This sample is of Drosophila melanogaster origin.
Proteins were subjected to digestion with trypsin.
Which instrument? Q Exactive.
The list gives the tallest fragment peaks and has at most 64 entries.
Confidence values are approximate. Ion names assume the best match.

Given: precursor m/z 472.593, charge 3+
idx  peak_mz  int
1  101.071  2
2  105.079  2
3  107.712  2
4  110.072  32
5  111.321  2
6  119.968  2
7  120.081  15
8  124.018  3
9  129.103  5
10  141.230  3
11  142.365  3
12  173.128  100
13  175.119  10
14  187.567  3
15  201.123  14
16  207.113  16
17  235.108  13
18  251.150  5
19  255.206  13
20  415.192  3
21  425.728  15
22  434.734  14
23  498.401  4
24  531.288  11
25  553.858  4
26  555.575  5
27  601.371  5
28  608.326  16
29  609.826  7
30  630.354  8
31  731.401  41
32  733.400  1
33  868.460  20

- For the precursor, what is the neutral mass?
  Evaluating 3 × (m/z − 1.00728) gives 1414.757 Da.

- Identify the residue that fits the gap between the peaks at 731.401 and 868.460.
  The match is histidine (H): gap 137.059, residue mass 137.059.

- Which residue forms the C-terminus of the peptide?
  It is arginine (R).

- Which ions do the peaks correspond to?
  [(101.07, "Imm-Q"), (110.07, "Imm-H"), (120.08, "Imm-F"), (173.13, "a2"), (175.12, "y1"), (201.12, "b2"), (207.11, "internal-SF-CO"), (235.11, "internal-SF"), (251.15, "internal-LH"), (415.19, "y3-NH3"), (425.73, "y7-H2O++"), (434.73, "y7++"), (531.29, "y4"), (608.33, "y10++"), (630.35, "y5"), (731.40, "y6"), (868.46, "y7")]

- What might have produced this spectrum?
  SISFLHTVVQER
Confidence: confident